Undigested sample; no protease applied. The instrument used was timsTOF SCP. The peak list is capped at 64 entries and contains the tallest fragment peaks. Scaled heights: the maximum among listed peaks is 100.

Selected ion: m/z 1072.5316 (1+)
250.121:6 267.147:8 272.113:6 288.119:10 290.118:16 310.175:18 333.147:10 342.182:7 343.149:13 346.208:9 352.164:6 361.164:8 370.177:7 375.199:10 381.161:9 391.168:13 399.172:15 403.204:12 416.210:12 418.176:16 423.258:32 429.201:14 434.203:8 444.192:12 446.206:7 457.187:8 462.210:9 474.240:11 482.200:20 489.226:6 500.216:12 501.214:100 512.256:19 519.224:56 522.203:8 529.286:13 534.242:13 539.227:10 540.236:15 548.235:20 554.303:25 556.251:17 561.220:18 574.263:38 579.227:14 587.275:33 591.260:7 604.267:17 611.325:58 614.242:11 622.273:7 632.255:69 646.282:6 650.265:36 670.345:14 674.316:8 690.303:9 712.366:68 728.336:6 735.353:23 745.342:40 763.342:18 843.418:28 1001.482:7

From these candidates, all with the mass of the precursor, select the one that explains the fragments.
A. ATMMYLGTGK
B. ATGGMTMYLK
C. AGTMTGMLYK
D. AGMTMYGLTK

AGTMTGMLYK, listed as C. Matched b and y ion counts: 1 for A, 7 for B, 12 for C and 3 for D.

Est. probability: 99%
Assignments:
  310.18 y2
  423.26 y3
  554.30 y4
  611.33 y5
  712.37 y6
  843.42 y7
  1001.48 y9
  361.16 b4
  462.21 b5
  519.22 b6
  650.27 b7
  763.34 b8
  444.19 b5-H2O
  501.21 b6-H2O
  632.26 b7-H2O
  745.34 b8-H2O
  434.20 a5
  622.27 a7
  735.35 a8
  290.12 int GTM
  391.17 int GTMT
  403.20 int TGML